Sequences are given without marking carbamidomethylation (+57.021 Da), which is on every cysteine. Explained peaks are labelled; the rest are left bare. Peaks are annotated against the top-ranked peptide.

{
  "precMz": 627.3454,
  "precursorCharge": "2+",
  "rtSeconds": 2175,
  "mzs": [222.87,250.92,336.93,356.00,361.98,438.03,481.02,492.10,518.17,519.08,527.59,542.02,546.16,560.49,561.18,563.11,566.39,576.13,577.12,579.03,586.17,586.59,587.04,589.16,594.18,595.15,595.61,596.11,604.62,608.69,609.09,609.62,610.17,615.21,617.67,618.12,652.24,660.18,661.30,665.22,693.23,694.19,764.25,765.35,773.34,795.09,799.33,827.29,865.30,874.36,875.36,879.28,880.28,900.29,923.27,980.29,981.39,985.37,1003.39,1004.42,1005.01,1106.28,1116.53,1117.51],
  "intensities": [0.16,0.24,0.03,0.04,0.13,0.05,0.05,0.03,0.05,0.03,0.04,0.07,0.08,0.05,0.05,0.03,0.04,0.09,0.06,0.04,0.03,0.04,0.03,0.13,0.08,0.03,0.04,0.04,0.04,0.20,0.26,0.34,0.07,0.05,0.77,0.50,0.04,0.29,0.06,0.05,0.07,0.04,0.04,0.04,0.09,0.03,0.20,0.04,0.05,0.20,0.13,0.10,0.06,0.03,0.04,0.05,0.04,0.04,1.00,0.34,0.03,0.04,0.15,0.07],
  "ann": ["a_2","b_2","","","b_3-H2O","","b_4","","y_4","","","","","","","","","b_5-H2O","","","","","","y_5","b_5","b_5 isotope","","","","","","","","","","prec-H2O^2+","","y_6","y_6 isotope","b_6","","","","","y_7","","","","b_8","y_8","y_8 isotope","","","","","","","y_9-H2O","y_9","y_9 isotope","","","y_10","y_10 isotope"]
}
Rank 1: HIETLAAETIR, probability 99%
Modified residues: none | Calculated mass: 1252.6776 Da | Matched intensity: 53% | Backbone bonds with an ion: 8 of 10 | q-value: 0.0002 | Order taken from the database: T9-R11

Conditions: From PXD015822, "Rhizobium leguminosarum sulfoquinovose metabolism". Taxonomy: Rhizobium cf. leguminosarum. Sample details: material: whole cell lysate; treatment: sulfoquinovose. Proteolysis was carried out with trypsin. Acquired on LTQ Orbitrap Elite with CID. Fragment m/z values are accurate only to about 0.5.